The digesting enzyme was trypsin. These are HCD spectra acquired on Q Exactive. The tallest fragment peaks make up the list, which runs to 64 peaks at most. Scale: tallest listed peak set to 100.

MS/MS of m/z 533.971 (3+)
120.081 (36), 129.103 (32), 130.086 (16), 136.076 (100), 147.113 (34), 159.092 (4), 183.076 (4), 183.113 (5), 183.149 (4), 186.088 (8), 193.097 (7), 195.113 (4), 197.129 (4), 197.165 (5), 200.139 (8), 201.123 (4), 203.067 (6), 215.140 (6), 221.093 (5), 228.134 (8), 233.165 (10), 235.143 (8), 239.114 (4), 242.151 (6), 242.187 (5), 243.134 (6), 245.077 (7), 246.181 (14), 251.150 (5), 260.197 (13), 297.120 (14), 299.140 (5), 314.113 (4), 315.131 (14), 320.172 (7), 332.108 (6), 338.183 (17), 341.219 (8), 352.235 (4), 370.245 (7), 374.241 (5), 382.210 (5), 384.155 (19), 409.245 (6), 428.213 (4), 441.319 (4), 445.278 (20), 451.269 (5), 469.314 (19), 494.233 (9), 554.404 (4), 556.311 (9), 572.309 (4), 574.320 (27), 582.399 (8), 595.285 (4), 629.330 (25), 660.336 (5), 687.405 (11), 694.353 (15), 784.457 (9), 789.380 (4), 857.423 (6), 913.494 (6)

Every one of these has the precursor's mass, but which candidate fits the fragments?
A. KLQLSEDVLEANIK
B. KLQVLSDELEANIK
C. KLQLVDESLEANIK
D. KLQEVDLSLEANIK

Select B (KLQVLSDELEANIK).

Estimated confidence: 99%
Identified fragments: {"129.103": "y1-H2O", "130.086": "y1-NH3", "147.113": "y1", "242.187": "b2", "260.197": "y2", "297.120": "internal EAN-H2O", "315.131": "internal EAN", "332.108": "internal SDE", "341.219": "internal LQV", "352.235": "b3-H2O", "370.245": "b3", "374.241": "y3", "428.213": "internal LEAN", "441.319": "a4", "445.278": "y4", "469.314": "b4", "554.404": "a5", "556.311": "y5-H2O", "574.320": "y5", "582.399": "b5", "687.405": "y6", "784.457": "b7", "913.494": "b8"}
Probable co-eluting peptide: VTHLGADYLGYYVK/3 at m/z 533.61, with b2 201.123, y2 246.181, b3 338.183, y3 409.245, b4 451.269, y4 572.309, y5 629.330, b7 694.353